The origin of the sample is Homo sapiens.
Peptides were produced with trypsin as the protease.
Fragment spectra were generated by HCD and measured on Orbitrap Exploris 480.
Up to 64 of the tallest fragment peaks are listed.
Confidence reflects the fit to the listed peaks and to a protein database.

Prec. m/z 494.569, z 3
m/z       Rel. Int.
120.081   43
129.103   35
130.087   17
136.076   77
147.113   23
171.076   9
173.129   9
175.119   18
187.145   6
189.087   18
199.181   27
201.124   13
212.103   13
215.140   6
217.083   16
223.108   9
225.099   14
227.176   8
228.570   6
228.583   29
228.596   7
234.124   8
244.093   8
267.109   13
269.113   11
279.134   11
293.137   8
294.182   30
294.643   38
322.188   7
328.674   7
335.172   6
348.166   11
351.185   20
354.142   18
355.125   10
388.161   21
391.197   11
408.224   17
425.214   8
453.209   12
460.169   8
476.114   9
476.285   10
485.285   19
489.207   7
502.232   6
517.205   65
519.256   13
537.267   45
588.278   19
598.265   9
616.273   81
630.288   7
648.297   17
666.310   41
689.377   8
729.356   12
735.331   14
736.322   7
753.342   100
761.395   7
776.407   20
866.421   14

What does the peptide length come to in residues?
The peptide has 12 residues.

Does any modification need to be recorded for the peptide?
No.

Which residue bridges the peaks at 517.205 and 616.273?
Observed 99.068, residue mass 99.068, matched to valine (V).

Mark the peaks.
mz,ion
147.113,y1
294.182,y2
408.224,y3
537.267,y4
666.310,y5
753.342,y6
866.421,y7
388.161,b3
517.205,b4
616.273,b5
729.356,b6
129.103,y1-H2O
130.087,y1-NH3
391.197,y3-NH3
519.256,y4-H2O
648.297,y5-H2O
735.331,y6-H2O
736.322,y6-NH3
598.265,b5-H2O
223.108,a2
489.207,a4
588.278,a5
173.129,int LS-CO
189.087,int SE-CO
201.124,int LS
217.083,int SE
225.099,int SH
244.093,int EN
267.109,int HE
354.142,int SHE
453.209,int SHEV
460.169,int SEEN
120.081,imm(F)
136.076,imm(Y)

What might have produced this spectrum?
YSHEVLSEENFK
Reliability: 0.99